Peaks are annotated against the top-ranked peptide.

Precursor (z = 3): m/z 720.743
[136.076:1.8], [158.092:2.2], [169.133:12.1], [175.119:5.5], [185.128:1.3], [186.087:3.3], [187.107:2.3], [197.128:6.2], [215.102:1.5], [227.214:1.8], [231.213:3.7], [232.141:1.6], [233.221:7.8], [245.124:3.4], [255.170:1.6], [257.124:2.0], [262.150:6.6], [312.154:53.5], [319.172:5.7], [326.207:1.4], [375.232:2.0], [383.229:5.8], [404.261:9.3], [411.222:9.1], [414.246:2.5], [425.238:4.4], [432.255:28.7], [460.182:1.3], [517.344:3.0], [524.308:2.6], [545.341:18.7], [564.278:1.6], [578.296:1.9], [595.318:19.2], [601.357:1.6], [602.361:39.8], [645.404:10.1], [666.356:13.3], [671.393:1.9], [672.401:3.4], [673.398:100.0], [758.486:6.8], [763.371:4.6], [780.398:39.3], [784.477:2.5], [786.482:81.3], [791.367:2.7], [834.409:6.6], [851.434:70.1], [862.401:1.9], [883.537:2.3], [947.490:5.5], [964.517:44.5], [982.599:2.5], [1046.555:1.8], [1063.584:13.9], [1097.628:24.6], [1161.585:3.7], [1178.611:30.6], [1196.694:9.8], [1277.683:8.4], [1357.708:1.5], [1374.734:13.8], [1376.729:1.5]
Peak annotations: 175.119: y1+ +R | 262.150: y2+ +S | 375.232: y3+ +I | 595.318: y5+ +YG | 666.356: y6+ +A | 780.398: y7+ +N | 851.434: y8+ +A | 964.517: y9+ +I | 1063.584: y10+ +V | 1178.611: y11+ +D | 1277.683: y12+ +V | 1374.734: y13+ +P | 232.141: b1+ +[iTRAQ4plex]-S | 319.172: b2+ +S | 432.255: b3+ +I | 545.341: b4+ +L | 602.361: b5+ +G | 673.398: b6+ +A | 786.482: b7+ +L | 883.537: b8+ +P | 982.599: b9+ +V | 1097.628: b10+ +D | 1196.694: b11+ +V | 158.092: y1-NH3+ | 245.124: y2-NH3+ | 578.296: y5-NH3+ | 763.371: y7-NH3+ | 834.409: y8-NH3+ | 947.490: y9-NH3+ | 1046.555: y10-NH3+ | 1161.585: y11-NH3+ | 1357.708: y13-NH3+ | 414.246: b3-H2O+ | 404.261: a3+ | 517.344: a4+ | 645.404: a6+ | 758.486: a7+ | 169.133: int PV-CO | 185.128: int AL | 186.087: int AN | 187.107: int VD-CO | 197.128: int PV | 215.102: int VD | 257.124: int ANA | 312.154: int PVD | 411.222: int PVDV | 425.238: int LPVD | 524.308: int PVDVI | 136.076: imm. Y
Peptide call: [iTRAQ4plex]-SSILGALPVDVIANAYGISR, probability 0.99
Calculated mass: 2159.2072 Da
Matched intensity: 95%
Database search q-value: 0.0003
Observed mass: 2159.207 Da

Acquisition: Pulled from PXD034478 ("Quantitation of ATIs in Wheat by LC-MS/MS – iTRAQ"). The study's record names Triticum aestivum and Triticum turgidum subsp. durum. Sample conditions: material: wholemeal flour (grain); extract: total extractable protein (50% 1-propanol, Tris-HCl, DTT), tryptic peptides; itraq mix: control cultivar (114, 116) and ATI-silenced line (115, 117). Digest: trypsin. MS used: Q Exactive HF.